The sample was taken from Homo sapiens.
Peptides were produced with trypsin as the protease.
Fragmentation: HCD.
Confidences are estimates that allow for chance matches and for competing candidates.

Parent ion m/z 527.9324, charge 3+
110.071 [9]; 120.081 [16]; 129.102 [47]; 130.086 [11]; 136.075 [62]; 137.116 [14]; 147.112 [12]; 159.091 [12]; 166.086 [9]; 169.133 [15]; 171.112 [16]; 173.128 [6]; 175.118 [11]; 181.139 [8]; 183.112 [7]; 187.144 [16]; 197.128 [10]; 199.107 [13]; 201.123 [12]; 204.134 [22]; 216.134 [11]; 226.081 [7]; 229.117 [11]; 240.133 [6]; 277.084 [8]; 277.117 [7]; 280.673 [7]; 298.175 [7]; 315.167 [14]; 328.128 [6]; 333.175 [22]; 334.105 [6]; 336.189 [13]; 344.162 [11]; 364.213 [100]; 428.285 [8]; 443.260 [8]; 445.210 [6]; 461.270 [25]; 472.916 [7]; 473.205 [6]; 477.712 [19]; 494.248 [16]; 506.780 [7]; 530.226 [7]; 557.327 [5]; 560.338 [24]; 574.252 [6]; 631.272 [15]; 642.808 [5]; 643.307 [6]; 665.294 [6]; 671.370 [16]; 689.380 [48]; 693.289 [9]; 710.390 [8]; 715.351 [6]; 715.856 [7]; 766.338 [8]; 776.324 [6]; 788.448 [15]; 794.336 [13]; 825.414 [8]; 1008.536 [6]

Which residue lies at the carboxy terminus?
Lysine, symbol K.

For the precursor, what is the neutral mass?
Using (m/z − 1.00728) × 3, the mass is 1580.775 Da.

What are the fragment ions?
y1-H2O: 129.102
y1-NH3: 130.086
imm Y: 136.075
y1: 147.112
int. PV-CO: 169.133
a2: 171.112
int. PV: 197.128
b2: 199.107
int. VE-CO: 201.123
y2: 204.134
int. VE: 229.117
int. M(ox)E: 277.084
y5^2: 280.673
b3: 298.175
y3-H2O: 315.167
y3: 333.175
int. M(ox)EG: 334.105
y6-H2O^2: 336.189
int. PVM(ox): 344.162
y4-H2O: 443.260
b4: 445.210
y4: 461.270
int. PVM(ox)E: 473.205
y13^3: 494.248
int. PVM(ox)EG: 530.226
y5: 560.338
b5: 574.252
b6: 631.272
y11^2: 642.808
y11^2+i: 643.307
y6-H2O: 671.370
y6: 689.380
int. PVM(ox)EGY: 693.289
a7: 766.338
b7-H2O: 776.324
y7: 788.448
b7: 794.336
y9: 1008.536

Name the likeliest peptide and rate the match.
TPVM(ox)EGYVEVKEGK
Posterior probability: 0.99